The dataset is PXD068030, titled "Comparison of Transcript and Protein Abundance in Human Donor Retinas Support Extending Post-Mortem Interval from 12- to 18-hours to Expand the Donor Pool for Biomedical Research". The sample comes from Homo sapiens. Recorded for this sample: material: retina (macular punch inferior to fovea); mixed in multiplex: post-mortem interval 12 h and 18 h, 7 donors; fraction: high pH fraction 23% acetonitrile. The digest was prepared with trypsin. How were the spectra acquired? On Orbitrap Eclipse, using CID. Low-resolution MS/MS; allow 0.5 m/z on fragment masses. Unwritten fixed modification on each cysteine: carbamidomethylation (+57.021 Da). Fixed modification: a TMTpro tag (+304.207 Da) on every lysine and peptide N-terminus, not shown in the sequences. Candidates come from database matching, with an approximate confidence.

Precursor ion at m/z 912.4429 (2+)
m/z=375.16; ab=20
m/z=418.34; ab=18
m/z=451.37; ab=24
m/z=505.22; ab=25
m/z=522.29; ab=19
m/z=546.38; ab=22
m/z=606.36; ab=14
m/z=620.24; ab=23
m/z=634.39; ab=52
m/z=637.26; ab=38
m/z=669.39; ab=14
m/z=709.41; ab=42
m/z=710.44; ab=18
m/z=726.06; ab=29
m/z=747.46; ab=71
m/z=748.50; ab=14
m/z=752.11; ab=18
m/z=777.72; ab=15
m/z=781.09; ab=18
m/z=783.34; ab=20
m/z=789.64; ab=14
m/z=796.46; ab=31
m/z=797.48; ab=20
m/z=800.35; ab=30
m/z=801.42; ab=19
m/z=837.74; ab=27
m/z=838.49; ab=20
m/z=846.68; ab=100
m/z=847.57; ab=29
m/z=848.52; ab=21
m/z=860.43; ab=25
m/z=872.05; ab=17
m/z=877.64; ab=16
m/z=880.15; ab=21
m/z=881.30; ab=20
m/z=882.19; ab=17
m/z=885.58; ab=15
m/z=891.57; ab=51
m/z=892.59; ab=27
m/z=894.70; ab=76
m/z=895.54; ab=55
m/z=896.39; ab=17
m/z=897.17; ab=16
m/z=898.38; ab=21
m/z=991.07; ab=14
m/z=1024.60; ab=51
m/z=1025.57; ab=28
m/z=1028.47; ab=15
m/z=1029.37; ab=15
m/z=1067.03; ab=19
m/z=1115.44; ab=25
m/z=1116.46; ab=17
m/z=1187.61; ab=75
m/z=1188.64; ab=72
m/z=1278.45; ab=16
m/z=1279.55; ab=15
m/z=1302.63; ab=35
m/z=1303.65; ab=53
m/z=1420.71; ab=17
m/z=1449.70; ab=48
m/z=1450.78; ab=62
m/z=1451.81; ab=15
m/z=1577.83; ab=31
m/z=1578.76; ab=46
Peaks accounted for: {"375.16": "y_3", "418.34": "b_1", "505.22": "y_4-NH3", "522.29": "y_4", "546.38": "b_2", "620.24": "y_5-NH3", "637.26": "y_5", "709.41": "b_3", "710.44": "b_3 isotope", "783.34": "y_6-NH3", "796.46": "b_4", "797.48": "b_4 isotope", "800.35": "y_6", "801.42": "y_6 isotope", "891.57": "b_5-H2O", "1024.60": "b_6", "1025.57": "b_6 isotope", "1028.47": "y_8", "1115.44": "y_9", "1116.46": "y_9 isotope", "1187.61": "b_7", "1278.45": "y_10", "1279.55": "y_10 isotope", "1302.63": "b_8", "1449.70": "b_9", "1577.83": "b_10"}
Top candidate: LQYSLDYDFQNN [firm, 99%]
Modifications: only the fixed ones
Elemental formula: C76[13C]7H119N17[15N]2O27
Backbone bonds with an ion: 9 of 11
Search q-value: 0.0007
Protein match: Synaptotagmin-1 (SYT1, P21579)
Taxon: Homo sapiens
Observed mass: 1822.871 Da
Stretches of unproven order: L5-D6